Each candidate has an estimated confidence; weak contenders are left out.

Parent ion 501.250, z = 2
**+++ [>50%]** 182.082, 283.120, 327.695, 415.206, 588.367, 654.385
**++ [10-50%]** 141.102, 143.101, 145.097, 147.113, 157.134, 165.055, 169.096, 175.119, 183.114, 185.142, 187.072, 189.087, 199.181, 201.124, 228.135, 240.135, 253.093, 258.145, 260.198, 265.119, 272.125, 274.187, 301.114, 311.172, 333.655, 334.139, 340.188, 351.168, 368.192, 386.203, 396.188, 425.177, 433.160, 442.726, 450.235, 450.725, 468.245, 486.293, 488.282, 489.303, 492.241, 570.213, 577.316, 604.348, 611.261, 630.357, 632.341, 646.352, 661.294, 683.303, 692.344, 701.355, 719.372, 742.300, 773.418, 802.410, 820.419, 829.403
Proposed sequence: TAHDWMIK [0.99]
Molecular formula: C45H68N12O12S | Matched intensity: 26% | Measured neutral mass: 1000.485 Da | Order not fixed by the main ion series: none
Assigned peaks:
145.097: a2
147.113: y1
260.198: y2
415.206: y6(2+)
425.177: b4
450.725: y7(2+)
492.241: precursor-H2O(2+)
570.213: internal-HDWM
577.316: y4
611.261: b5
692.344: y5
742.300: b6
829.403: y6

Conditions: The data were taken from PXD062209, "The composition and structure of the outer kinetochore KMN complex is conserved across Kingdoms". The sample was obtained from Arabidopsis thaliana. Sample conditions: material: cell suspension culture; extract: GSrhino affinity purification, on-bead digest. Peptides were generated by digestion with trypsin. MS used: Q Exactive.